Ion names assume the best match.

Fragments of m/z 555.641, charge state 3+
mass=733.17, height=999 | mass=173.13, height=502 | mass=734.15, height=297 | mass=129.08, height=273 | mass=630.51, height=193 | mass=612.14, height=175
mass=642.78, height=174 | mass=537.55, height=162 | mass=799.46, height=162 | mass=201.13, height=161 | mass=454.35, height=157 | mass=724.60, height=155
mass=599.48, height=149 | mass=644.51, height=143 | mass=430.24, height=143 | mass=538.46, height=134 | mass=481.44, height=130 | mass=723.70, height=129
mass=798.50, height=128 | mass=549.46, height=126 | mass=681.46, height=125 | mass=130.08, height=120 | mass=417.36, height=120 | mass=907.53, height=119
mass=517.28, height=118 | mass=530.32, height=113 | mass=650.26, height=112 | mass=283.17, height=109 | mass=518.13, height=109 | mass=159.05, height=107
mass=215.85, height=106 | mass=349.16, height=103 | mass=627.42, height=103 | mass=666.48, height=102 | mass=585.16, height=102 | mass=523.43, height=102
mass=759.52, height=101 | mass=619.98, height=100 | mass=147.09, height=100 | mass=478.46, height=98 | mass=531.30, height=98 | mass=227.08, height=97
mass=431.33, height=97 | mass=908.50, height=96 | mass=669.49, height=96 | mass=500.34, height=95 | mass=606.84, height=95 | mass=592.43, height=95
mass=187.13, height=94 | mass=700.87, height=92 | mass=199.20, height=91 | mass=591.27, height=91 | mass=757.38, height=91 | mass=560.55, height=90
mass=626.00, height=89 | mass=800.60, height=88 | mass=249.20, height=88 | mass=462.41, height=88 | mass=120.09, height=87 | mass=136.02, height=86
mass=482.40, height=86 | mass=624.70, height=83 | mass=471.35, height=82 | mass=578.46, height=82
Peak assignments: 173.13 [a2], 201.13 [b2], 430.24 [y4], 454.35 [b9++ or b5-NH3], 471.35 [b5], 517.28 [y5], 549.46 [y10++], 630.51 [y6], 681.46 [b7], 733.17 [y14++], 907.53 [b9]
Possible peptides:
1. SLGGRPLPEQLSPGTR | 99%
Mods: none | Monoisotopic mass: 1663.9006 Da | From protein: Ubiquinol-cytochrome c chaperone, putative (TGME49_298030, S8GK18) | Residues: 655-670 | Taxon: Toxoplasma gondii

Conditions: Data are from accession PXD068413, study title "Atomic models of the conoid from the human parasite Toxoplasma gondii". This one is from Toxoplasma gondii. Cleavage enzyme: trypsin. Tandem mass spectra were obtained on Orbitrap Eclipse. Low-resolution MS/MS; allow 0.5 m/z on fragment masses.